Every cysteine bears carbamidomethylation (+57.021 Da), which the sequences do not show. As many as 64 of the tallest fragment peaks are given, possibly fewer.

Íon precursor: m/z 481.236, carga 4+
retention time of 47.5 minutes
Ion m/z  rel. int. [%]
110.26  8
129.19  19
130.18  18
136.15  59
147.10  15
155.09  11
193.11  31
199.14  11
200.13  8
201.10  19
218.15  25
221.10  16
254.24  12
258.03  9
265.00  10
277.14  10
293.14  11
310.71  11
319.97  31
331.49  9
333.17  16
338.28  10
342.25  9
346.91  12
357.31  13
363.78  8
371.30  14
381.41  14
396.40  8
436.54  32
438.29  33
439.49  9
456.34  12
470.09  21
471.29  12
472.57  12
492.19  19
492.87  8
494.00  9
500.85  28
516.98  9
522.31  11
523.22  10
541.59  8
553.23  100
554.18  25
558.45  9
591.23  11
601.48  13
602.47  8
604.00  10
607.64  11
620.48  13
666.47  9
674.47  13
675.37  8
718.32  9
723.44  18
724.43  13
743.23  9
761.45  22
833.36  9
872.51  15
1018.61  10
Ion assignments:
* 147.10 = y1 +K
* 333.17 = y2 +W
* 674.47 = y5 +GFH
* 761.45 = y6 +S
* 381.41 = y6++
* 1018.61 = y8 +EQ
* 591.23 = y9++ +Y
* 201.10 = b2 +EA
* 456.34 = b4 +VR
* 371.30 = b7++ +DIG
* 438.29 = b4-H2O
* 553.23 = b5-H2O
* 136.15 = Y immonium
* 554.18 = b5-H2O iso1
Peptide call: EAVRDIGYEQSGFHWK (0.99)
Elemental formula: C87H124N24O26
Explained intensity: 36%
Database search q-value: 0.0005
Source protein: S-adenosylmethionine synthase (metK, A9W731)
Protein's organism: Methylorubrum extorquens
Order not fixed by the main ion series: E1-A2, V3-R4, D5-G7, E9-Q10, G12-H14

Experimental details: Biological source: Methylorubrum extorquens PA1. The sample: strain: PA1; material: bacterial cells; setting: in planta (Arabidopsis thaliana phyllosphere). Digested with trypsin. Precursors were fragmented using HCD; instrument: Orbitrap Fusion. Fragment m/z values are accurate only to about 0.5.